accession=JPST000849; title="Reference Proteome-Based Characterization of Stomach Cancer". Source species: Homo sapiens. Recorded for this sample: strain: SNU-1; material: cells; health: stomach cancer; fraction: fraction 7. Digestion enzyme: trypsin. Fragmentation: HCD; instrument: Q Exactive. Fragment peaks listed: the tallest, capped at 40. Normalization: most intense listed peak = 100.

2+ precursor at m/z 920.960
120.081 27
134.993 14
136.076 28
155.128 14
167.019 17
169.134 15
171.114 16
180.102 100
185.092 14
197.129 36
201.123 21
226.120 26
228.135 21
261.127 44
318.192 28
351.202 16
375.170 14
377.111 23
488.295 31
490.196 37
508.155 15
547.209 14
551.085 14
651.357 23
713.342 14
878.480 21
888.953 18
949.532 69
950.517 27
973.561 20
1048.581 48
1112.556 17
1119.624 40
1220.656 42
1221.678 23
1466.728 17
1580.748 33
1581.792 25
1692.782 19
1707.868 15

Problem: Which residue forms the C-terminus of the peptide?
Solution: K, lysine.

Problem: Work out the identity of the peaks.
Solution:
- y1, 155.128
- y2, 318.192
- y4, 488.295
- y5, 651.357
- y7, 878.480
- y8, 949.532
- y9, 1048.581
- y10, 1119.624
- y11, 1220.656
- y13, 1466.728
- b2, 261.127
- b3, 375.170
- b4, 490.196
- b2-CH4SO, 197.129
- parent-CH4SO++, 888.953
- int(AV), 171.114
- int(LN), 228.135
- int(M(+15.99)ND), 377.111
- int(M(+15.99)NDM), 508.155
- imm Y, 136.076

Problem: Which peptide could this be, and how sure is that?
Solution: LM(+15.99)NDMTAVALNYGIYK(+8.01) - 99%